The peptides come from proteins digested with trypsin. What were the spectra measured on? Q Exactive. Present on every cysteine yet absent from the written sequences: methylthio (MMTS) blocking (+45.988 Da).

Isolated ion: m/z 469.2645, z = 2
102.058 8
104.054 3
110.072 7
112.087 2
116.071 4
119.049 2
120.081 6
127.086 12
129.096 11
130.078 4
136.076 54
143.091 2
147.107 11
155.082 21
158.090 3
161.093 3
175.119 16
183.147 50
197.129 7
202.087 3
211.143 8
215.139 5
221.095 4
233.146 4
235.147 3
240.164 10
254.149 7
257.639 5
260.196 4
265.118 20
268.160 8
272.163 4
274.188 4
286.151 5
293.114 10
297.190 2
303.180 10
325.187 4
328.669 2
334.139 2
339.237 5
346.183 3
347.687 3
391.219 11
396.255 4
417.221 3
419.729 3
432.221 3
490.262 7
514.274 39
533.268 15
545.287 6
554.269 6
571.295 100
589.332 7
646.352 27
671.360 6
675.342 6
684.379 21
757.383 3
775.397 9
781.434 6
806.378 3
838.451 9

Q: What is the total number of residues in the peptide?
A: Its length is 10 residues.

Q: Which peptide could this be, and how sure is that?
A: VGPIGPAGNR
Estimated probability: 99%

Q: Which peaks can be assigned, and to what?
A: y6 = 571.295 | y5 = 514.274 | y7 = 684.379 | y1 = 175.119 | y8++ = 391.219 | y9 = 838.451 | b3 = 254.149 | y8 = 781.434 | y6-NH3 = 554.269 | y6++ = 286.151 | y5++ = 257.639 | internal GPIG = 325.187 | y9++ = 419.729 | y4 = 417.221 | y3 = 346.183 | y1-NH3 = 158.090 | Imm-R-NH3 = 112.087
Likely co-fragmented peptide: YEITEQR, charge 2, m/z 469.73; its peaks: b2 = 293.114 | y2 = 303.180 | y3 = 432.221 | y4 = 533.268 | y5 = 646.352 | y6 = 775.397